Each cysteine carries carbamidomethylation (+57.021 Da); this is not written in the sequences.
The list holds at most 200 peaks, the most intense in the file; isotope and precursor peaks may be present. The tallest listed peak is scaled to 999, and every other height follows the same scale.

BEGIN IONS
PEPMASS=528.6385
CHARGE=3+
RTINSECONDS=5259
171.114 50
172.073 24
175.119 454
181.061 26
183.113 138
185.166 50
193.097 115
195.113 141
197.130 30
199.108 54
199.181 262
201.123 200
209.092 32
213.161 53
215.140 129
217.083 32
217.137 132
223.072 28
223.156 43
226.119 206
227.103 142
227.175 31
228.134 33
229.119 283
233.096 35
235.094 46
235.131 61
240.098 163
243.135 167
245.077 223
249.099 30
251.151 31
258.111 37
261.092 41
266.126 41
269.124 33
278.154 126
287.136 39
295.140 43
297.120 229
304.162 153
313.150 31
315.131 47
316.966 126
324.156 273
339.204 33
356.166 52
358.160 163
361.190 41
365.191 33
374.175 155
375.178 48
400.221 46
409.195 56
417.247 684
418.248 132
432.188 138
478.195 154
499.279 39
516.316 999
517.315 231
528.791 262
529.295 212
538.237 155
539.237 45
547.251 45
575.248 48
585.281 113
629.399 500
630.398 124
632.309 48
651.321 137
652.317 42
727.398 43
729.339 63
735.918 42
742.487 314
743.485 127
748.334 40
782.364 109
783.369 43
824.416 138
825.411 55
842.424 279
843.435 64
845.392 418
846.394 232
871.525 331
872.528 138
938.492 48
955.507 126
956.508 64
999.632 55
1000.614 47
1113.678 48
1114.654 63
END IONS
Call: LDDIQKELDLLLR
P(correct): 0.60
Other possibilities: LDDIQKELLDLLR, 0.35
Two adjacent residues could be the other way round.
Measured neutral mass: 1582.894 Da
Ion assignments (top candidate): y1 at 175.119; a2 at 201.123; b2 at 229.119; ELD internal at 358.160; b5 at 585.281; y5 at 629.399; y5 isotope at 630.398; y12-NH3++ at 727.398; y12++ at 735.918; y6 at 742.487; y6 isotope at 743.485; b7-H2O at 824.416; b7 at 842.424; b7 isotope at 843.435; y7 at 871.525; y7 isotope at 872.528; b8-NH3 at 938.492; b8 at 955.507; b8 isotope at 956.508; y8 at 999.632

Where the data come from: Organism(s): Nitrospira marina Nb-295. Sample details: strain: Nb-295; material: cells. Proteins were proteolysed with trypsin. Analysis was carried out on Q Exactive.